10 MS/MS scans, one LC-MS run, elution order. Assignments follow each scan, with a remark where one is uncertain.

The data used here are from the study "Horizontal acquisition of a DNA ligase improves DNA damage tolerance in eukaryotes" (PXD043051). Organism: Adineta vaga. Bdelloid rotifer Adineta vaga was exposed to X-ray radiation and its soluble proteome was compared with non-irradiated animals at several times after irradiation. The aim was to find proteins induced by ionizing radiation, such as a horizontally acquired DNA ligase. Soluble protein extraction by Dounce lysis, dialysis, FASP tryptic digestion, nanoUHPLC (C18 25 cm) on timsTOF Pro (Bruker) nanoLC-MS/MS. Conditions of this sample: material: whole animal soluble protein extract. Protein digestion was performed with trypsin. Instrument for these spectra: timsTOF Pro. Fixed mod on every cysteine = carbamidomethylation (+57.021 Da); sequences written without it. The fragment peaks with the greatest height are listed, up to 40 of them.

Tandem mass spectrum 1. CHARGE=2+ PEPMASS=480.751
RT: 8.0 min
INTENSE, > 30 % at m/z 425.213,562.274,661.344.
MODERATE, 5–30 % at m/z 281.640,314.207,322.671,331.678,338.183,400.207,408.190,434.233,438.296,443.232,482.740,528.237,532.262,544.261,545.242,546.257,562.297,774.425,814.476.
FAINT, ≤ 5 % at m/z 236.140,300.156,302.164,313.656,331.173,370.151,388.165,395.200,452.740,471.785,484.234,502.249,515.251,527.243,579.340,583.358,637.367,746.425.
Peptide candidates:
1) GEIVHSYR (0.90)
Calculated monoisotopic mass: 959.4825 Da
Backbone bonds with an ion: 5 of 7
What each peak is:
y4^2	281.640
b3	300.156
y5^2	331.173
y2	338.183
internal HSY-H2O	370.151
internal HSY	388.165
y3-NH3	408.190
y3	425.213
y7-H2O^2	443.232
y4-H2O	544.261
y4-NH3	545.242
y4	562.274
y5	661.344
y6	774.425

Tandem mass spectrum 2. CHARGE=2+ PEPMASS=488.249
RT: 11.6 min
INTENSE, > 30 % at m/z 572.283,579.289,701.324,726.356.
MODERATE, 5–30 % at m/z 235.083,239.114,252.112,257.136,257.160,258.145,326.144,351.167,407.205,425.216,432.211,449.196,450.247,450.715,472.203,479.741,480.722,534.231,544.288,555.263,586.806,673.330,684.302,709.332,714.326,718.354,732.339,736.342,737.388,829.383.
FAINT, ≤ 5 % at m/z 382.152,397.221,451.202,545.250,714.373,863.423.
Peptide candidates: unassigned

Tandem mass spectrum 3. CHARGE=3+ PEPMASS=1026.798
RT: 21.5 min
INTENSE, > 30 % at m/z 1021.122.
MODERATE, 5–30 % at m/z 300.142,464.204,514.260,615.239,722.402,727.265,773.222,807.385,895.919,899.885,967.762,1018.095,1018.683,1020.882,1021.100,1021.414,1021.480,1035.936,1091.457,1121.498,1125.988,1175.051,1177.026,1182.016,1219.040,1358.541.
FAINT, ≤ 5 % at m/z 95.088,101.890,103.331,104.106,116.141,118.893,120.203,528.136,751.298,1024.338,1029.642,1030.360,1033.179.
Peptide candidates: none found

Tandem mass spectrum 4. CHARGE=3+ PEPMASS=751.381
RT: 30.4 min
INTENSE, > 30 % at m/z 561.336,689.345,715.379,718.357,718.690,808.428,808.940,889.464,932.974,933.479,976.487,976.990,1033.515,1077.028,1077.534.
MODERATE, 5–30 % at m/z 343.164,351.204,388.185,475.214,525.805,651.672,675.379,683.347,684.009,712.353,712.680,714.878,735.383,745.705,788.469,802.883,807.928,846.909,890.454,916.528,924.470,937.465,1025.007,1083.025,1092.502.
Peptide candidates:
1) VSNSSYSITHHHQLNPVFGK (0.90)
Calculated monoisotopic mass: 2251.1134 Da
Backbone bonds with an ion: 8 of 19
What each peak is:
y3	351.204
b4	388.185
b5	475.214
y18^3	689.345
y19^3	718.357
y19^3 isotope	718.690
parent-NH3^3	745.705
y14^2	807.928
y14^2 isotope	808.428
y15^2	889.464
y16-NH3^2	924.470
y16^2	932.974
y16^2 isotope	933.479
y17^2	976.487
y17^2 isotope	976.990
b18^2	1025.007
y18^2	1033.515
y19^2	1077.028
y19^2 isotope	1077.534

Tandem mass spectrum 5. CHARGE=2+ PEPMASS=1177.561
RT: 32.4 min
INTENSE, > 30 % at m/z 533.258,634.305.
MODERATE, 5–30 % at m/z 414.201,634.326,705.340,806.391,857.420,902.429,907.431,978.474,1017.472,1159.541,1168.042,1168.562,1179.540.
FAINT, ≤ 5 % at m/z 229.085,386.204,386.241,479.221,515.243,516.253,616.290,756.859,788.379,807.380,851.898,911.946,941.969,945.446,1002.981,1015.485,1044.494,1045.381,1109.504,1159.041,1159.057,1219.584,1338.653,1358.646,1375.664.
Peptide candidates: no peptide assigned

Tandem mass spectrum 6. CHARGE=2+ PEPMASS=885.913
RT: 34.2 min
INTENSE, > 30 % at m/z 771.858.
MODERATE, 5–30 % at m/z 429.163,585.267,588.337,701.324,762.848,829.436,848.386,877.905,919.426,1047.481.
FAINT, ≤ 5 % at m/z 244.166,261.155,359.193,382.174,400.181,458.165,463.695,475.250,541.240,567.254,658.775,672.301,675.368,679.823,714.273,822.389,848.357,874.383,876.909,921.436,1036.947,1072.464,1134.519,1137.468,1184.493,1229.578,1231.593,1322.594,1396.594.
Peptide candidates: unidentified

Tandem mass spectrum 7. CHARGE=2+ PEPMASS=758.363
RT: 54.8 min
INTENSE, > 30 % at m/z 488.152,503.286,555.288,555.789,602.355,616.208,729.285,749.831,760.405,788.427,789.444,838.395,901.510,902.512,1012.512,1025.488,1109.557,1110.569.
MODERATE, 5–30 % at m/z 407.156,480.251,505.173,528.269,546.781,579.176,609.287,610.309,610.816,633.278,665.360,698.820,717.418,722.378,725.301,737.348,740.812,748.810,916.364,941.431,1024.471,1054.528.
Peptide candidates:
1) YDQPPSYETFIR (0.55)
2) none of these (0.45)
What each peak is:
b3	407.156
y9-NH3^2	546.781
y9^2	555.288
y9^2 isotope	555.789
y10-H2O^2	610.309
y10-H2O^2 isotope	610.816
y5	665.360
y8	1012.512
y9	1109.557
y9 isotope	1110.569

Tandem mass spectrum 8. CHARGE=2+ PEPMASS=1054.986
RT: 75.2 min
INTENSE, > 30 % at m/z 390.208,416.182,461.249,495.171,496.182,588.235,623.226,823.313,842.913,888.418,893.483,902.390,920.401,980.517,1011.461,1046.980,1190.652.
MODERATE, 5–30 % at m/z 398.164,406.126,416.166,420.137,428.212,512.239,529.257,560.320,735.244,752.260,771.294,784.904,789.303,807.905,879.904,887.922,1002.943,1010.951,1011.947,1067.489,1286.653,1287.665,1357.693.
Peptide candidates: unidentified

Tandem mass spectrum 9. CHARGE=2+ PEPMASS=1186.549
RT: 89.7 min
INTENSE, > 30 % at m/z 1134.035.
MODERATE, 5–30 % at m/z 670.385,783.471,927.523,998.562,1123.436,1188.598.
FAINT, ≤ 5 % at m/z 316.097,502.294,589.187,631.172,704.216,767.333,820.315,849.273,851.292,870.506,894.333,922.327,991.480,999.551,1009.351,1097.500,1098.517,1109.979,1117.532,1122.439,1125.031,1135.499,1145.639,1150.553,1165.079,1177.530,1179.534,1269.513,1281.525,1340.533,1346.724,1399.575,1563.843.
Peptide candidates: no reliable match

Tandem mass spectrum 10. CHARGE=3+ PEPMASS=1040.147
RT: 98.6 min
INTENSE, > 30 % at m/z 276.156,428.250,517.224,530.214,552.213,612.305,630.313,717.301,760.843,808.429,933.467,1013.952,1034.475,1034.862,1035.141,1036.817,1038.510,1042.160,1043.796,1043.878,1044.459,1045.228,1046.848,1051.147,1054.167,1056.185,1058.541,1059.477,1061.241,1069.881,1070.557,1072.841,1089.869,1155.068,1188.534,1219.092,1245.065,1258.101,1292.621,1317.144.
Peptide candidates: no peptide assigned